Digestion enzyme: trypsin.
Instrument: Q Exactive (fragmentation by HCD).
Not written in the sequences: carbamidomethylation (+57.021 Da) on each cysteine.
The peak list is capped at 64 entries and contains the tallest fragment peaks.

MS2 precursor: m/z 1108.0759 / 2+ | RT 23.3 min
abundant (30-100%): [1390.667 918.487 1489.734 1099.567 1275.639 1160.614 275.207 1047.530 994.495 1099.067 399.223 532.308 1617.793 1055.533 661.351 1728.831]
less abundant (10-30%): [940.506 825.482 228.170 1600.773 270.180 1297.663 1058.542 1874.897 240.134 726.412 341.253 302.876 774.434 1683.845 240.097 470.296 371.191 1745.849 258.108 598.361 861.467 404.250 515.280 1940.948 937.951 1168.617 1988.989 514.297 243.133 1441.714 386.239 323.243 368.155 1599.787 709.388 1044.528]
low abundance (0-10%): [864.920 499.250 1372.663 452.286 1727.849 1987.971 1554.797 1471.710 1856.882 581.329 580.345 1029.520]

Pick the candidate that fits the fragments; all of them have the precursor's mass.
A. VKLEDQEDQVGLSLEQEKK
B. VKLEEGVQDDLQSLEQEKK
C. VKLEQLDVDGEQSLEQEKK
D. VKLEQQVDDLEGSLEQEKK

D (VKLEQQVDDLEGSLEQEKK).

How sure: near certain
Peak annotations: 275.207 y2+ | 404.250 y3+ | 532.308 y4+ | 661.351 y5+ | 774.434 y6+ | 861.467 y7+ | 918.487 y8+ | 1047.530 y9+ | 1160.614 y10+ | 1275.639 y11+ | 1390.667 y12+ | 1489.734 y13+ | 1617.793 y14+ | 1745.849 y15+ | 1874.897 y16+ | 937.951 y16++ | 1987.971 y17+ | 994.495 y17++ | 1058.542 y18++ | 228.170 b2+ | 341.253 b3+ | 470.296 b4+ | 598.361 b5+ | 726.412 b6+ | 825.482 b7+ | 940.506 b8+ | 1055.533 b9+ | 1168.617 b10+ | 1297.663 b11+ | 1441.714 b13+ | 1554.797 b14+ | 1683.845 b15+ | 1940.948 b17+ | 386.239 y3-H2O+ | 514.297 y4-H2O+ | 515.280 y4-NH3+ | 1029.520 y9-H2O+ | 1372.663 y12-H2O+ | 1599.787 y14-H2O+ | 1600.773 y14-NH3+ | 1727.849 y15-H2O+ | 1728.831 y15-NH3+ | 864.920 y15-NH3++ | 1856.882 y16-H2O+ | 323.243 b3-H2O+ | 452.286 b4-H2O+ | 580.345 b5-H2O+ | 581.329 b5-NH3+ | 709.388 b6-NH3+ | 1099.067 prec-H2O++ | 1099.567 prec-NH3++ | 240.097 internal EQ-H2O | 243.133 internal LE | 258.108 internal EQ | 371.191 internal LEQ | 499.250 internal LEQQ | 1988.989 y17+ iso1